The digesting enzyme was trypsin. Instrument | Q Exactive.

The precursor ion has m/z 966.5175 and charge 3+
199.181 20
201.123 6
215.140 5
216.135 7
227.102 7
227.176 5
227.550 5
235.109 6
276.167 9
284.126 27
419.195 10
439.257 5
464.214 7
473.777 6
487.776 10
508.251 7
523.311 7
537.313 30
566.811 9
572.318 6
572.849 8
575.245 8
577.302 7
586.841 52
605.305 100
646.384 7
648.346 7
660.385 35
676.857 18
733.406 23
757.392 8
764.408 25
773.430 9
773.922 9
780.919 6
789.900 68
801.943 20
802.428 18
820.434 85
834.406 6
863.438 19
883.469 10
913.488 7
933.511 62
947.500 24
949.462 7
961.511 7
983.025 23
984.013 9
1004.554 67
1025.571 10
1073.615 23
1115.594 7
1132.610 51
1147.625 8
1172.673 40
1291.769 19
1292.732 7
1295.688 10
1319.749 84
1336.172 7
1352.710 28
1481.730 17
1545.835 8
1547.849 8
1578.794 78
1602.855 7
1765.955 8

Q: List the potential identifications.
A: LLDEHRPLVVFPEGYQALSKPFGER (confident, 99%)

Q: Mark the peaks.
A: 605.305 [y5], 820.434 [y7], 1319.749 [b11], 1578.794 [y14], 789.900 [y14²⁺], 1004.554 [y9], 933.511 [y8], 586.841 [b10²⁺], 1132.610 [y10], 1172.673 [b10], 660.385 [b11²⁺], 537.313 [b9²⁺], 1352.710 [y12], 284.126 [int. PEG], 764.408 [b6], 947.500 [b16²⁺], 733.406 [y6], 1073.615 [b9], 983.025 [b17²⁺], 199.181 [a2], 801.943 [b14²⁺], 863.438 [y15²⁺], 676.857 [y12²⁺], 802.428 [y7-H2O], 1481.730 [y13], 487.776 [b8²⁺], 1295.688 [y11], 883.469 [b15²⁺], 566.811 [y10²⁺], 773.430 [b13²⁺], 575.245 [int. PEGYQ], 1545.835 [b13], 1765.955 [b15], 1602.855 [b14], 648.346 [y11²⁺], 1115.594 [y10-NH3], 227.102 [int. PE], 216.135 [int. SK], 1336.172 [y23²⁺], 508.251 [y4], 201.123 [int. LS], 227.176 [b2]

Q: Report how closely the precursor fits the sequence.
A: The computed m/z is 966.5151; the error is therefore +2.5 ppm.

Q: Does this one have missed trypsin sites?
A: The peptide contains none.

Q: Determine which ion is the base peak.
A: At m/z 605.305: y5, corresponding to the last 5 residues (PFGER), charge 1+.